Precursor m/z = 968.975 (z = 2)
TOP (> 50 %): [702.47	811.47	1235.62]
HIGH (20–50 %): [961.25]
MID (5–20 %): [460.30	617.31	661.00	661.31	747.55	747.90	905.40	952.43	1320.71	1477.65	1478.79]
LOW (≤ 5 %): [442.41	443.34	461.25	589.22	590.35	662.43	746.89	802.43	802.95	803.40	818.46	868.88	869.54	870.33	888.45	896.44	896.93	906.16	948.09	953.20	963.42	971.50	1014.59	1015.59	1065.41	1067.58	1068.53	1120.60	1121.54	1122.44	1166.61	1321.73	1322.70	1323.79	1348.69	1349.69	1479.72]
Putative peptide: SLDEGDRVTFDIEQGQK, confident, 99%
Modified residues: none
Chemical formula: C81H129N23O32
Monoisotopic mass: 1935.9174 Da
Backbone bonds with an ion: 7 of 16
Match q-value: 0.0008
Protein match: Cold-shock DNA-binding domain protein (dsmv_0955, S7VDW4)
Taxon: Desulfococcus multivorans
Stretches of unproven order: S1-D3, G5-D6, R7-F10, Q14-K17
Peak assignments: {"811.47": "y14²⁺", "1235.62": "b11", "702.47": "y6", "661.31": "y11²⁺", "460.30": "y4", "617.31": "b6", "1477.65": "b13", "746.89": "y13²⁺", "1348.69": "b12", "1349.69": "b12 M+1", "1120.60": "b10"}

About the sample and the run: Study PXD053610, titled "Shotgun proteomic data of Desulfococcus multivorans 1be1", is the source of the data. Taxonomy: Desulfococcus multivorans DSM 2059. Proteogenomic study of how Desulfobacteraceae sulfate-reducing bacteria achieve nutritional versatility. Desulfococcus multivorans 1be1 was grown on many single substrates (17 conditions), and whole-cell soluble proteomes from three biological replicates per substrate were profiled by shotgun LC-MS/MS to find substrate-specific and constitutive proteins. Sample details: strain: 1be1 (DSM 2059); material: cells; extract: whole-cell lysate, tryptic digest (soluble proteins, shotgun). The protease here was trypsin. For these measurements the instrument was Bruker Daltonics amaZon series. Fragment masses are of low resolution, good to about 0.5 m/z.